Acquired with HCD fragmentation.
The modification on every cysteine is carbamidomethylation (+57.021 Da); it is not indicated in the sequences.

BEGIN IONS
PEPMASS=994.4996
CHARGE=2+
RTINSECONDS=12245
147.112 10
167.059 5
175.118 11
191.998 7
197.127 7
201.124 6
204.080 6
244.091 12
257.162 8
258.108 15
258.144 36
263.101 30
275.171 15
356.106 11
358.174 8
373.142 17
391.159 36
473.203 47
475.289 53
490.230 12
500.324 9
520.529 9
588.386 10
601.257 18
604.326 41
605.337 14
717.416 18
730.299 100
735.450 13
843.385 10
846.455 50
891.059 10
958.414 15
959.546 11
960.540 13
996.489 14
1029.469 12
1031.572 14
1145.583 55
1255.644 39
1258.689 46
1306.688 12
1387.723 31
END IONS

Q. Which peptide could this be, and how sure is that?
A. (pyro)-QVFDQELDALEIETVQK, high, 99%

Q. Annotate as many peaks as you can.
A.
| m/z | ion |
|---|---|
| 147.112 | y1 |
| 275.171 | y2 |
| 475.289 | y4 |
| 604.326 | y5 |
| 717.416 | y6 |
| 846.455 | y7 |
| 959.546 | y8 |
| 1145.583 | y10 |
| 1258.689 | y11 |
| 1387.723 | y12 |
| 358.174 | b3 |
| 473.203 | b4 |
| 601.257 | b5 |
| 730.299 | b6 |
| 843.385 | b7 |
| 958.414 | b8 |
| 1029.469 | b9 |
| 257.162 | y2-H2O |
| 258.144 | y2-NH3 |
| 201.124 | int. TV |
| 244.091 | int. DQ |
| 258.108 | int. QE |
| 263.101 | int. FD |
| 391.159 | int. FDQ |
| 490.230 | int. VFDQ |

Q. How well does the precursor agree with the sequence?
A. The m/z calculates to 994.4966, so the error is +3.0 ppm.

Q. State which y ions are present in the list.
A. y1, y2, y4, y5, y6, y7, y8, y10, y11 and y12.

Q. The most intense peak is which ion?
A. The signal at m/z 730.299 corresponds to b6, namely the first 6 residues (QVFDQE), charge 1+.

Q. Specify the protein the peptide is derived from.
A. Pre-mRNA-processing-splicing factor 8 (PRPF8, Q6P2Q9), residues 1595 to 1611.